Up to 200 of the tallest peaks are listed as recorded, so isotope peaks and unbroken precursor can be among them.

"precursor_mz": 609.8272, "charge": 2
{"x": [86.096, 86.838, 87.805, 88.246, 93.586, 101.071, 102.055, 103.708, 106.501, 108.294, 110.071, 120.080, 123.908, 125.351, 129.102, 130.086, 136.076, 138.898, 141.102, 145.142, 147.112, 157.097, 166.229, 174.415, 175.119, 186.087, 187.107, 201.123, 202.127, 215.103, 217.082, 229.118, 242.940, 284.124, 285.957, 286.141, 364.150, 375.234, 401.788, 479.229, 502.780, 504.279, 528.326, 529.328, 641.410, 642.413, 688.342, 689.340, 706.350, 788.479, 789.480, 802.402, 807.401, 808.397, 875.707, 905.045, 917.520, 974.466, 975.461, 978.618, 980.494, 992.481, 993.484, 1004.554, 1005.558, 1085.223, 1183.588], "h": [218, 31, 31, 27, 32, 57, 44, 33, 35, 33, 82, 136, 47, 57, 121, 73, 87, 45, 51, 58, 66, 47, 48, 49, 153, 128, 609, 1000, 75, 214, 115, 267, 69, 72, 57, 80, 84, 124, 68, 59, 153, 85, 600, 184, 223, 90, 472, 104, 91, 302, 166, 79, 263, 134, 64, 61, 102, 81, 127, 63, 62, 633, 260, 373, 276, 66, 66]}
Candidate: DVSEFLPQKR
Reliability: 99%
Alternative assignments: n/a
PTMs: none
Share of listed intensity explained: 41%
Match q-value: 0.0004
Source protein: Phosphopantetheine adenylyltransferase (coaD, A0A2A6EI98)
Organism: Prevotella intermedia
Order not fixed by the main ion series: D1-V2, P7-K9
Identified fragments: imm L/I at 86.10; imm Q at 101.07; imm E at 102.06; imm F at 120.08; y1 at 175.12; a2 at 187.11; b2 at 215.10; b3-H2O at 284.12; int(SEF) at 364.15; y8++ at 502.78; y4 at 528.33; y4 M+1 at 529.33; y5 at 641.41; y5 M+1 at 642.41; y6 at 788.48; y6 M+1 at 789.48; y7 at 917.52; y8 at 1004.55; y8 M+1 at 1005.56

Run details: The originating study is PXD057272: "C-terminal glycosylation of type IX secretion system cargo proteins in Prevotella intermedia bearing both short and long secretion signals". Derived from Prevotella intermedia ATCC 25611 = DSM 20706. Sample details: strain: ATCC 25611; medium: brain-heart infusion and tryptic soy broth with hemin, vitamin K and cysteine; time: 24 h growth. Digestion: trypsin. The instrument in this experiment was Orbitrap Fusion Lumos.